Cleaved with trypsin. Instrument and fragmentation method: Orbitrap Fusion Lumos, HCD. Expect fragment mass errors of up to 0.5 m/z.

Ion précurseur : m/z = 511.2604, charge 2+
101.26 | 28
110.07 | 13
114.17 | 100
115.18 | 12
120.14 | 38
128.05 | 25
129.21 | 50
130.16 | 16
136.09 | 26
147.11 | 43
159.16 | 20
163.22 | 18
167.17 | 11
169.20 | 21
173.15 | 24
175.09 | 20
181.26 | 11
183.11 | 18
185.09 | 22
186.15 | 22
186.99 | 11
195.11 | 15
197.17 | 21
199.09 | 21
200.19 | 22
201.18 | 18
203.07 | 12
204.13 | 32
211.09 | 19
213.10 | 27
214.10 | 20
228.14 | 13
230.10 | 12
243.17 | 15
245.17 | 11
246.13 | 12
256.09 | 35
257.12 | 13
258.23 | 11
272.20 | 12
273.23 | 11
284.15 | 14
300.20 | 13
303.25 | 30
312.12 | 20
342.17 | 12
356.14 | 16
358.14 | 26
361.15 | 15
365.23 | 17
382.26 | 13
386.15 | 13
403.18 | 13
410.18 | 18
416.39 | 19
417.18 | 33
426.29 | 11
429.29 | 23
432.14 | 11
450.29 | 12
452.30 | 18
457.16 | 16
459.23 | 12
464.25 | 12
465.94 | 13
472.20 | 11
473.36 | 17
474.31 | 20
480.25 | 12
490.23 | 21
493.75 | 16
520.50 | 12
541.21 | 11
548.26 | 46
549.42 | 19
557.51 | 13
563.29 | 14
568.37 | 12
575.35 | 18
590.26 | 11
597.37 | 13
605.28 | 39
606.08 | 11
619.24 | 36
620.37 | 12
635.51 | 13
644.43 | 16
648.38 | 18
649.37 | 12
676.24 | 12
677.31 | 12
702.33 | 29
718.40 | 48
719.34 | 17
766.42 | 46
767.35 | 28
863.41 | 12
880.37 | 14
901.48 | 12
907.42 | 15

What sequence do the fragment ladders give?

The precursor ion (m/z 511.2604, charge 2+) has a neutral mass of 1020.506 Da.

y-ion ladder, read starting at the C-terminus, from H2O plus a proton (19.018):
y1 147.11: +128.09 = K/Q
y2 204.13: +57.02 = G
y3 303.25: +99.12 = V
y4 417.18: +113.93 = N
y5 548.26: +131.08 = M
y6 619.24: +70.98 = A
y7 766.42: +147.18 = F
y8 880.37: +113.95 = N
Gap from the last y ion to MH+: 141.14 = a gap, not read here

Beginning at a proton (1.007), read the b ions from the N-terminus:
b2 256.09: +255.08 = a gap, perhaps R + V
b3 403.18: +147.09 = F
b4 474.31: +71.13 = A
b5 605.28: +130.97 = M

The steps fix [141.14]NFAMNVG(K/Q), where a mass stands for residues that they leave open.

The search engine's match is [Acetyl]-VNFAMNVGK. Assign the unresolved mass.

141.14 Da is [Acetyl]-V, whose residues add up to 141.079.
The peptide's calculated mass is 1020.506 Da.

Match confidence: 0.90
Fragment annotation: a1 = 114.17, y7 = 766.42, y5 = 548.26, y1 = 147.11, b5 = 605.28, F immonium = 120.14, y6 = 619.24, b2 = 256.09, y4 = 417.18, y2 = 204.13, y3 = 303.25, b6-NH3 = 702.33, y7 isotope = 767.35, b4 = 474.31, y5 isotope = 549.42, b4-NH3 = 457.16, y8 = 880.37, b3 = 403.18, b3-NH3 = 386.15, a2 = 228.14, y6 isotope = 620.37, y8-NH3 = 863.41